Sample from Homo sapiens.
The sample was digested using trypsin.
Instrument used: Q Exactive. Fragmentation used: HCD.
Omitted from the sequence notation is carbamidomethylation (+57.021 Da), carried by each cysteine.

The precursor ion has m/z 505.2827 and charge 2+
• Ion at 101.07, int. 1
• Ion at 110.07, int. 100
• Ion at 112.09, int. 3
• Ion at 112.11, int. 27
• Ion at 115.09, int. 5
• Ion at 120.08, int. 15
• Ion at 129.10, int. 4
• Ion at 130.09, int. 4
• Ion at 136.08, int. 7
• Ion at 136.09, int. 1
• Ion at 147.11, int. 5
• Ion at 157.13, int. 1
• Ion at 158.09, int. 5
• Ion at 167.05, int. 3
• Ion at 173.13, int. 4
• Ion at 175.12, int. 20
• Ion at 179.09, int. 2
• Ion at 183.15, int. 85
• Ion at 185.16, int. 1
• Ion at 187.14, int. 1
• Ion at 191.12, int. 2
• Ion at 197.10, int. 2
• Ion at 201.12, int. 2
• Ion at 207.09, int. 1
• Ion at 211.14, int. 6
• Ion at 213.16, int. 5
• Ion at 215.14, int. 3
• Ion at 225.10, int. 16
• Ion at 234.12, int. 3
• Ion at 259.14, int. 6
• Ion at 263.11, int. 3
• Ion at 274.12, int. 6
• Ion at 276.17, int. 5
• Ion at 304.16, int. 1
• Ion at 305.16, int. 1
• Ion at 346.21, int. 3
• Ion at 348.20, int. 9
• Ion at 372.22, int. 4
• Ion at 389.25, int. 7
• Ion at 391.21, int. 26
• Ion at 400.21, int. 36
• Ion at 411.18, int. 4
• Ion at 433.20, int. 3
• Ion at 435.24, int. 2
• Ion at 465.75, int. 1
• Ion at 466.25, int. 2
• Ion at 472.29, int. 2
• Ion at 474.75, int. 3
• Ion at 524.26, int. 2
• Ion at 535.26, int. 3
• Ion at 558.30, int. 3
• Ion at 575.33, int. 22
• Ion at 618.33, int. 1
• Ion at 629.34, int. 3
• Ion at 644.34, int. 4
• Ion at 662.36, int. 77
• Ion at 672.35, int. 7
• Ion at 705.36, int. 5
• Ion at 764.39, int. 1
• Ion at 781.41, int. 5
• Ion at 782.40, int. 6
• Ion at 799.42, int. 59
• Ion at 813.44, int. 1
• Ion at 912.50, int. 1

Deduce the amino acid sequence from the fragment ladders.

The precursor at m/z 505.2827 with charge 2+ has a neutral mass of 1008.551 Da.

y fragments, read from the C-terminus, starting with one water and one proton (19.018):
y1 175.12: +156.10 = R
y2 276.17: +101.05 = T
y3 389.25: +113.08 = L/I
y4 575.33: +186.08 = W
y5 662.36: +87.03 = S
y6 799.42: +137.06 = H
y7 912.50: +113.08 = L/I
Difference between MH+ and the last y ion: 97.06 = a mass that would fit P

b ions read from the N-terminal end; the starting point is a proton (1.007):
b2 211.14: +210.13 = a gap that may be L/I + P (this step gives no order)
b3 348.20: +137.06 = H
b4 435.24: +87.04 = S

The steps fix <gap 97.06>LHSWLTR, where a mass stands for residues that they leave open. Read L as L or I.

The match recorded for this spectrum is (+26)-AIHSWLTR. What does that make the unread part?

- (+26)-A: calculated 97.053, observed 97.06
Total: 1008.550 Da calculated, 1008.551 Da from the precursor.

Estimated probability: 85%
Assignments:
- 110.07: Imm-H
- 112.09: Imm-R-NH3
- 158.09: y1-NH3
- 175.12: y1
- 183.15: a2
- 187.14: int LT-CO
- 197.10: int HS-CO
- 207.09: int HS-H2O
- 211.14: b2
- 215.14: int LT
- 225.10: int HS
- 259.14: y2-NH3
- 274.12: int SW
- 276.17: y2
- 348.20: b3
- 372.22: y3-NH3
- 389.25: y3
- 391.21: y6-H2O++
- 400.21: y6++
- 411.18: int HSW
- 435.24: b4
- 524.26: int IHSW
- 558.30: y4-NH3
- 575.33: y4
- 644.34: y5-H2O
- 662.36: y5
- 781.41: y6-H2O
- 782.40: y6-NH3
- 799.42: y6
- 912.50: y7